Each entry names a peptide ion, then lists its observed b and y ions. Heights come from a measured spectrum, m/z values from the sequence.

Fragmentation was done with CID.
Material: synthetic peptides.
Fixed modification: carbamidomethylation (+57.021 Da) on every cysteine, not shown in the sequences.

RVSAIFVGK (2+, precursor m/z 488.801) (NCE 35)
147.113; 7 y(1)
204.134; 55 y(2)
256.177; 1 b(2)
264.169; 1 b(5)(2+)
282.181; 1 y(5)(2+)
303.203; 27 y(3)
337.703; 3 b(6)(2+)
343.209; 1 b(3)
361.216; 1 y(7)(2+)
387.237; 2 b(7)(2+)
410.750; 1 y(8)(2+)
414.246; 6 b(4)
415.748; 3 b(8)(2+)
450.271; 22 y(4)
527.330; 48 b(5)
563.355; 2 y(5)
634.392; 1 y(6)
674.398; 92 b(6)
721.424; 3 y(7)
773.467; 100 b(7)
820.493; 5 y(8)
830.488; 46 b(8)

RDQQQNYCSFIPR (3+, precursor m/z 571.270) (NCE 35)
175.119; 3 y(1)
193.132; 1 y(3)(2+)
200.601; 2 b(3)(2+)
264.630; 2 b(4)(2+)
266.666; 1 y(4)(2+)
272.135; 54 b(2)
272.172; 54 y(2)
310.182; 3 y(5)(2+)
328.659; 6 b(5)(2+)
385.256; 39 y(3)
385.681; 39 b(6)(2+)
390.197; 19 y(6)(2+)
400.194; 5 b(3)
467.212; 100 b(7)(2+)
471.729; 11 y(7)(2+)
528.253; 17 b(4)
528.750; 17 y(8)(2+)
532.324; 26 y(4)
547.228; 49 b(8)(2+)
590.744; 10 b(9)(2+)
592.779; 5 y(9)(2+)
619.356; 63 y(5)
656.311; 20 b(5)
664.278; 25 b(10)(2+)
720.820; 68 b(11)(2+)
720.838; 68 y(11)(2+)
769.346; 3 b(12)(2+)
770.354; 17 b(6)
778.352; 1 y(12)(2+)
779.387; 58 y(6)
933.417; 11 b(7)
942.450; 10 y(7)
1056.493; 4 y(8)
1093.448; 2 b(8)
1180.480; 1 b(9)
1184.552; 1 y(9)

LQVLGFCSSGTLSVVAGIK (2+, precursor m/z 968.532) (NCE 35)
317.218; 11 y(3)
341.218; 30 b(3)
388.255; 26 y(4)
444.282; 3 y(9)(2+)
454.302; 13 b(4)
487.324; 27 y(5)
511.324; 7 b(5)
516.308; 2 y(11)(2+)
586.392; 11 y(6)
639.840; 5 y(13)(2+)
658.392; 35 b(6)
673.424; 41 y(7)
713.374; 3 y(14)(2+)
741.885; 15 y(15)(2+)
786.508; 21 y(8)
798.427; 55 y(16)(2+)
818.423; 29 b(7)
847.961; 58 y(17)(2+)
887.556; 24 y(9)
905.455; 31 b(8)
944.578; 54 y(10)
992.487; 11 b(9)
1031.609; 51 y(11)
1049.508; 9 b(10)
1118.642; 74 y(12)
1150.556; 8 b(11)
1263.640; 15 b(12)
1278.672; 100 y(13)
1350.672; 5 b(13)
1425.741; 33 y(14)
1449.741; 11 b(14)
1482.762; 90 y(15)
1548.809; 13 b(15)
1595.846; 34 y(16)
1619.846; 11 b(16)
1676.868; 4 b(17)
1694.915; 10 y(17)
1789.952; 6 b(18)